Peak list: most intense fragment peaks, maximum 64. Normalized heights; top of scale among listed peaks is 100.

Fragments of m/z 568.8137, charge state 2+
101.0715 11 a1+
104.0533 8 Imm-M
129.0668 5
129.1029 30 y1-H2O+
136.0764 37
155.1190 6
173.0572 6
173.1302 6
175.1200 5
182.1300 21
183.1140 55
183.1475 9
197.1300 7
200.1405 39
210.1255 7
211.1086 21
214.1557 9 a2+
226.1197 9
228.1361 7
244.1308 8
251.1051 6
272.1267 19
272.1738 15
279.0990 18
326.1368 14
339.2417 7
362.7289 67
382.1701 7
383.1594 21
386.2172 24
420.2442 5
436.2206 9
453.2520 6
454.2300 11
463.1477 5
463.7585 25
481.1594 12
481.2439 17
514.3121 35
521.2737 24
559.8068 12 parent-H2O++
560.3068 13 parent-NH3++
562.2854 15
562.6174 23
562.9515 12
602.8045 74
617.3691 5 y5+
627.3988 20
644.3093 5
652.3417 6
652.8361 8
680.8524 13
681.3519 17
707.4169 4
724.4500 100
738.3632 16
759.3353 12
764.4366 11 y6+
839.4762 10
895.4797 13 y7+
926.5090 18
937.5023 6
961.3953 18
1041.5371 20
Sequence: QIMFDNLKK (prob. 90%)
Monoisotopic mass: 1135.6060 Da | Precursor mass error: +6.0 ppm | Share of listed intensity explained: 10% | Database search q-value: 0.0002 | Protein: succinate dehydrogenase (DEACI_2531, A0A8S0WZ93) | Observed mass: 1135.613 Da
Likely co-fragmented peptide: QVDGVYDSDPLKNPR (3+), giving 175.1200 is y1+, 228.1361 is b2+, 272.1738 is y2+, 386.2172 is y3+, 514.3121 is y4+, 724.4500 is y6+, 839.4762 is y7+, 926.5090 is y8+, 1041.5371 is y9+

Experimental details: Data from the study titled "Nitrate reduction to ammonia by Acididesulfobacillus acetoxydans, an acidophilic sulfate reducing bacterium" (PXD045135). Material from Acididesulfobacillus acetoxydans was analysed. Sample details: strain: DSM 29876; material: cells; medium: anoxic basal medium with glycerol and yeast extract; time: mid-exponential phase; treatment: nitrate as electron acceptor (20 mM nitrate). The digesting enzyme was trypsin. These are HCD spectra acquired on Orbitrap Exploris 480.